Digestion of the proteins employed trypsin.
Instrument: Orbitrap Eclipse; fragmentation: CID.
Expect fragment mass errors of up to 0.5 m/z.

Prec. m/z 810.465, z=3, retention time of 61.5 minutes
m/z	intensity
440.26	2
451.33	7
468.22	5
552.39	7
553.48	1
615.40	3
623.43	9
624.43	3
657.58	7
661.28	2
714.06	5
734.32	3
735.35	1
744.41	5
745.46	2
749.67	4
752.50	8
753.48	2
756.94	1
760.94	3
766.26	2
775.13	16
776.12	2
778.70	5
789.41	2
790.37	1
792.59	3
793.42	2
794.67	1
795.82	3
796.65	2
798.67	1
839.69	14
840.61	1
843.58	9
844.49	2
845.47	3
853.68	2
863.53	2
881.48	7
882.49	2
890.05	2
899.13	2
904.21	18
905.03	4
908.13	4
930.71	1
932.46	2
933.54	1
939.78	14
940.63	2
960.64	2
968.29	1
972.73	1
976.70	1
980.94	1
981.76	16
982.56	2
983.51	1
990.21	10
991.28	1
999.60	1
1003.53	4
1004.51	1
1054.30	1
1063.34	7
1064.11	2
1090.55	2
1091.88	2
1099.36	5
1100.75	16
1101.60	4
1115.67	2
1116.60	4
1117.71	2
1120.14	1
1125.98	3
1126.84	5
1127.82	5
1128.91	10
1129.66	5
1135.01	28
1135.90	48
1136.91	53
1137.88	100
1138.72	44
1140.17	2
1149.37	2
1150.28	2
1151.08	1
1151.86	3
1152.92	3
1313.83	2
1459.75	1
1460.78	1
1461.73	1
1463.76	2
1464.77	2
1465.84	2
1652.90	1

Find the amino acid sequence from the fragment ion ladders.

From precursor m/z 810.465 and charge 3+, the neutral mass comes to 2428.373 Da.

From a start of water plus a proton (19.018), the y ions read from the C-terminal end:
y1 451.33: +432.31 = K(+304.21)
y2 552.39: +101.06 = T
y3 623.43: +71.04 = A
y4 752.50: +129.07 = E
y5 881.48: +128.98 = E
y6 1313.83: +432.35 = K(+304.21)
Delta mass, final y ion to intact peptide (MH+): 1115.55 = an open gap

b series, reading in from the N-terminus, initial value a proton (1.007):
b1 468.22: +467.21 = Y with the terminal +304.21
b2 615.40: +147.18 = F
b3 744.41: +129.01 = E
b4 845.47: +101.06 = T
b6 1003.53: +158.06 = a gap that fits A + S, or G + T (order open)
b7 1116.60: +113.07 = L/I

What the steps support is [+304.2071]-YFET{158.06}LK[+304.2071]EEATK[+304.2071]; they leave the rest open. L stands for leucine or isoleucine, which have the same mass.

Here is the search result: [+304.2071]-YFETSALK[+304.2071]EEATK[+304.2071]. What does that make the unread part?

158.06 = SA (calculated 158.069)
The whole peptide comes to 2428.367 Da, against 2428.373 measured.

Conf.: confident, 99%
Fragment annotation: y(1) 451.33; y(2) 552.39; y(3) 623.43; y(4) 752.50; y(5) 881.48; y(6) 1313.83; y(6)++ 657.58; y(7)++ 714.06; y(8)++ 749.67; y(10)++ 843.58; y(11)++ 908.13; y(12)++ 981.76; b(1) 468.22; b(2) 615.40; b(3) 744.41; b(4) 845.47; b(6) 1003.53; b(7) 1116.60; b(8)++ 775.13; b(9)++ 839.69; b(10)++ 904.21; b(11)++ 939.78; b(12)++ 990.21; y(2) isotope 553.48; y(3) isotope 624.43; b(3) isotope 745.46; y(4) isotope 753.48; y(5) isotope 882.49; b(6) isotope 1004.51; b(7) isotope 1117.71